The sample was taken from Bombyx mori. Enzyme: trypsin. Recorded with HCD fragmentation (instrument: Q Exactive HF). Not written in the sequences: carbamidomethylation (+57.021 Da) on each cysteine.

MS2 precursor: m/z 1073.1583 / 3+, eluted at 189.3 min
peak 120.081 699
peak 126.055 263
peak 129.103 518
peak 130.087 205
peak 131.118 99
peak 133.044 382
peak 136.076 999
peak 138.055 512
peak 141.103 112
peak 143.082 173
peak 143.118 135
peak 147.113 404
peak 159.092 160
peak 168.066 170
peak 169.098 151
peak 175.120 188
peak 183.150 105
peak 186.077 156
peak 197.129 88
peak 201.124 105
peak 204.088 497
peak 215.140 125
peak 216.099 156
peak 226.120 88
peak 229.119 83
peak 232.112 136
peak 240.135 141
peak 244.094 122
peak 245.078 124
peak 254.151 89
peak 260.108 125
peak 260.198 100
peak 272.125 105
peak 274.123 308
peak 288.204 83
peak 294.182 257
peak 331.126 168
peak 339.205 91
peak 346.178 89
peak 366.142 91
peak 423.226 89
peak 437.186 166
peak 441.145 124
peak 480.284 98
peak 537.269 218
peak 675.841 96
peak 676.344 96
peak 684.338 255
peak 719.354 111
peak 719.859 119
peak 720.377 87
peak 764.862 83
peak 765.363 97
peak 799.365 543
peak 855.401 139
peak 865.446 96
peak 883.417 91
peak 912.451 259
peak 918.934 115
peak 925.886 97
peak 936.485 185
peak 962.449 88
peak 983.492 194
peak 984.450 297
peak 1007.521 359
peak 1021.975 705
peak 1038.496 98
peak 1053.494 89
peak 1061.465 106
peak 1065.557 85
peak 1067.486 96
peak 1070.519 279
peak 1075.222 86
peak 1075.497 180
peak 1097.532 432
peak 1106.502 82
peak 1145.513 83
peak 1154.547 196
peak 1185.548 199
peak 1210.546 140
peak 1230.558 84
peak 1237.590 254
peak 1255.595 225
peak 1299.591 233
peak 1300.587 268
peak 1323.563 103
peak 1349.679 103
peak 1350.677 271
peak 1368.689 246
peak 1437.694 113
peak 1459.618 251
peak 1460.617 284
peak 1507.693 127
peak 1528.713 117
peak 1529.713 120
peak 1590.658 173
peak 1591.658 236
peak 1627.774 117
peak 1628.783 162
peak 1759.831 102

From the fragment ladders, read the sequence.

Since the precursor at m/z 1073.1583 has charge 3+, its neutral mass is 3216.453 Da.

y series, C-terminal residue first, counted from water plus a proton (19.018):
y1 147.113: +128.095 = K
y2 294.182: +147.069 = F
y3 423.226: +129.044 = E
y4 537.269: +114.043 = N
y5 684.338: +147.069 = F
y6 799.365: +115.027 = D
y7 912.451: +113.086 = L/I
y8 983.492: +71.041 = A
y9 1070.519: +87.027 = S
y10 1185.548: +115.029 = D
y11 1299.591: +114.043 = N
y12 1459.618: +160.027 = C(+57.02)
y13 1590.658: +131.040 = M
Between the last y ion and the whole peptide (MH+): 1626.80 = residues not identified by this step

With a proton (1.007) as the starting point, the b ladder from the N-terminus reads:
b2 143.082: +142.075 = tentatively A + A
b3 272.125: +129.043 = E
b 855.401: +583.276 = residues not identified by this step
b 984.450: +129.049 = E
b 1097.532: +113.082 = L/I
b 1154.547: +57.015 = G
b 1255.595: +101.048 = T
b 1368.689: +113.094 = L/I
b 1528.713: +160.024 = C(+57.02)
b 1627.774: +99.061 = V

Partial sequence: <gap 142.075>E<gap 583.276>ELGTLCVMCNDSALDFNEFK. Read L as L or I.

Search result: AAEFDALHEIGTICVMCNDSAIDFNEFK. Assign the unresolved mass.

- AA: calculated 142.074, observed 142.075
- FDALH: calculated 583.275, observed 583.276
Whole peptide: calculated 3216.420 Da, measured 3216.453.

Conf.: almost certain
Annotation: 120.08 (Imm-F) | 129.10 (y1-H2O) | 130.09 (y1-NH3) | 133.04 (Imm-C(cam)) | 143.08 (b2) | 147.11 (y1) | 272.13 (b3) | 294.18 (y2) | 423.23 (y3) | 537.27 (y4) | 675.84 (b13-H2O++) | 676.34 (b13-H2O++ isotope) | 684.34 (y5) | 764.86 (b14++) | 765.36 (b14++ isotope) | 799.37 (y6) | 855.40 (b8) | 912.45 (y7) | 983.49 (y8) | 984.45 (b9) | 1053.49 (y9-NH3) | 1067.49 (precursor-NH3+++) | 1070.52 (y9) | 1097.53 (b10) | 1154.55 (b11) | 1185.55 (y10) | 1237.59 (b12-H2O) | 1255.60 (b12) | 1299.59 (y11) | 1300.59 (y11 isotope) | 1350.68 (b13-H2O) | 1368.69 (b13) | 1459.62 (y12) | 1460.62 (y12 isotope) | 1528.71 (b14) | 1529.71 (b14 isotope) | 1590.66 (y13) | 1591.66 (y13 isotope) | 1627.77 (b15) | 1628.78 (b15 isotope)